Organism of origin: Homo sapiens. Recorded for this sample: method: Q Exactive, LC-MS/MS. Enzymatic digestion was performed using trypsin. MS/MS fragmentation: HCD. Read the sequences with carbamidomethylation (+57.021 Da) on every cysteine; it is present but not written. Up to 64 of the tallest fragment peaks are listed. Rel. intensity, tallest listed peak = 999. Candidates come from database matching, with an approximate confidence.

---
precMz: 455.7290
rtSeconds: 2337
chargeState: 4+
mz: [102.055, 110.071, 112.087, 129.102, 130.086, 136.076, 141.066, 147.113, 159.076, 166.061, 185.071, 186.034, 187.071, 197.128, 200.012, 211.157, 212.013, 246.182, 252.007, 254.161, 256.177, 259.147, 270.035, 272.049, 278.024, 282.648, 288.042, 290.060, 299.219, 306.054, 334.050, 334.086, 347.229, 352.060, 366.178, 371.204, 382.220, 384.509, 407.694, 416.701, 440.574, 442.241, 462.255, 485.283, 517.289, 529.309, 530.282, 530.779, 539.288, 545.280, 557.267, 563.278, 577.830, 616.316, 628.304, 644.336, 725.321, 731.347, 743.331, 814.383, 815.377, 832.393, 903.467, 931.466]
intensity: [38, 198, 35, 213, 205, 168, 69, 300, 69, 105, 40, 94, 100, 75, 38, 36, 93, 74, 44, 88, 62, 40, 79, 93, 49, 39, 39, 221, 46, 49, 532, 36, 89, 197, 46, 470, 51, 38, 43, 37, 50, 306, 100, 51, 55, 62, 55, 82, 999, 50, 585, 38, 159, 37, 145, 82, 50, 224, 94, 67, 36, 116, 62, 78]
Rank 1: RVDADADPRQYADTVK
ID confidence: 99%
Modifications: none; Monoisotopic mass: 1818.8860 Da; Error: +0.5 ppm; Bonds covered: 11 of 15; Protein's organism: Homo sapiens; Neutral mass: 1818.887 Da
Fragment ions:
* 539.288 = y9(2+)
* 557.267 = b5
* 371.204 = b3
* 442.241 = b4
* 147.113 = y1
* 731.347 = internal PRQYAD
* 129.102 = y1-H2O
* 130.086 = y1-NH3
* 136.076 = imm(Y)
* 628.304 = b6
* 832.393 = y15(2+)
* 462.255 = y4
* 187.071 = internal DA
* 743.331 = b7
* 347.229 = y3
* 254.161 = internal PR
* 530.779 = y9-NH3(2+)
* 246.182 = y2
* 159.076 = internal DA-CO
* 256.177 = b2
* 530.282 = y9-H2O(2+)
* 382.220 = internal PRQ
* 725.321 = b7-H2O
* 545.280 = internal PRQY
* 616.316 = internal PRQYA
* 416.701 = y15(4+)
* 112.087 = imm(R-NH3)